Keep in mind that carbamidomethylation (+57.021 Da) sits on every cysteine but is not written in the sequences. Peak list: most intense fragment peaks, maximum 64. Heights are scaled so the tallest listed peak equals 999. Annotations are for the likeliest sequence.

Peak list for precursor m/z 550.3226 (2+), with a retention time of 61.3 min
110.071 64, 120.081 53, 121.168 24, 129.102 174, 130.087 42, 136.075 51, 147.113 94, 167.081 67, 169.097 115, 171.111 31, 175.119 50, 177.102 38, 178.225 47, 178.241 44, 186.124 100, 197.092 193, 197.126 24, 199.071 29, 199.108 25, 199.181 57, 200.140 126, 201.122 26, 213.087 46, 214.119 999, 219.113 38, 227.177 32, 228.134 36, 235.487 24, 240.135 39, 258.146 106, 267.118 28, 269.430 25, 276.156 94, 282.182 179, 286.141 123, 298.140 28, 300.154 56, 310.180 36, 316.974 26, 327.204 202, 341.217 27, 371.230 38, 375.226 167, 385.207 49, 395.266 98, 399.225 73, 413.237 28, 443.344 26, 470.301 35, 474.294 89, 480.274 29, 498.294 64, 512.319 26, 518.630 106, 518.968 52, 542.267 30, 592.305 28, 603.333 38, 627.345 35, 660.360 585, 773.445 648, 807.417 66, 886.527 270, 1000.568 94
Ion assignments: [(147.11, "y1"), (276.16, "y2"), (375.23, "y3"), (474.29, "y4"), (603.33, "y5"), (660.36, "y6"), (773.45, "y7"), (886.53, "y8"), (1000.57, "y9"), (214.12, "b2"), (327.20, "b3"), (129.10, "y1-H2O"), (130.09, "y1-NH3"), (258.15, "y2-H2O"), (197.09, "b2-NH3"), (310.18, "b3-NH3"), (186.12, "a2"), (171.11, "LG internal"), (199.18, "IL-CO internal"), (200.14, "NI-CO internal"), (227.18, "IL internal"), (228.13, "NI internal"), (286.14, "GEV internal"), (300.15, "LGE internal"), (341.22, "NIL internal"), (385.21, "GEVV internal"), (399.23, "LGEV internal")]
Candidate: VNILGEVVEK (0.99)
Molecular formula: C49H86N12O16; Error: +2.0 ppm; Cleavages seen: 9 of 9; Organism: Mus musculus; Precursor neutral mass: 1098.631 Da; Residues the ladder does not order: none

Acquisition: Taxon: Mus musculus. Conditions of this sample: strain: C57; material: sensorimotor cortex homogenate; treatment: monomeric alpha-synuclein (control); time: 3 months post-injection; extract: phosphopeptide enrichment (PolyMAC). The enzyme used for digestion was trypsin. Mass spectrometer: Orbitrap Fusion Lumos. Fragmentation method: HCD.